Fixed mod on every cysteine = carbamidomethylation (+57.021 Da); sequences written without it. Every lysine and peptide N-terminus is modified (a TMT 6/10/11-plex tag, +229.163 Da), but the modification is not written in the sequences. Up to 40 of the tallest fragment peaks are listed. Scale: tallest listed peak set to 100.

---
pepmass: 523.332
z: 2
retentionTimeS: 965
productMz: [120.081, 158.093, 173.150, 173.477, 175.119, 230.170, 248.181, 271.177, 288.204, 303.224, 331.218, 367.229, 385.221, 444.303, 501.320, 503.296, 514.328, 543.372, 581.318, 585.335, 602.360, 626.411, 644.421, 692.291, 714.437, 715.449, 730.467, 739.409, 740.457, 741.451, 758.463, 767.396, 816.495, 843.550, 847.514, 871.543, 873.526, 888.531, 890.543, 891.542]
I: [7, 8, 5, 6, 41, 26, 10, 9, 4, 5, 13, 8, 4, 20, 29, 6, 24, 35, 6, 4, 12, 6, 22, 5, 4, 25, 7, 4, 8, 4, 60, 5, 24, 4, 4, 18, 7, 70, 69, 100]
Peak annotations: 175.12: y1 | 288.20: y2 | 602.36: y5 | 715.45: y6 | 331.22: b1 | 444.30: b2 | 644.42: b4 | 758.46: b5 | 871.54: b6 | 158.09: y1-NH3 | 271.18: y2-NH3 | 385.22: y3-NH3 | 585.34: y5-NH3 | 626.41: b4-H2O | 740.46: b5-H2O | 303.22: a1 | 730.47: a5 | 843.55: a6 | 514.33: precursor-H2O++ | 230.17: whole tag
Likeliest peptide: TLISNLR
Probability: 0.95
Could also be: nothing close
Modified residues: only the fixed ones
Chemical formula: C43[13C]4H85N12[15N]O13
Cleavages seen: 5 of 6
Measured neutral mass: 1044.649 Da
Order not fixed by the main ion series: I3-S4

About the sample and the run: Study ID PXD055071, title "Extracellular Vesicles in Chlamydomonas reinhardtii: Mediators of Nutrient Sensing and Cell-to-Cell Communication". The sample derives from Chlamydomonas reinhardtii. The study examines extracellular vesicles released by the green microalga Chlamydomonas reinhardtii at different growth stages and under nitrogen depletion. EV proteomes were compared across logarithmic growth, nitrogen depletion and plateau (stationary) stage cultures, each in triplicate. Experimental condition: material: extracellular vesicles from culture medium. The enzyme used for digestion was trypsin. The mass spectrometer used was Orbitrap Fusion, with HCD as the fragmentation method.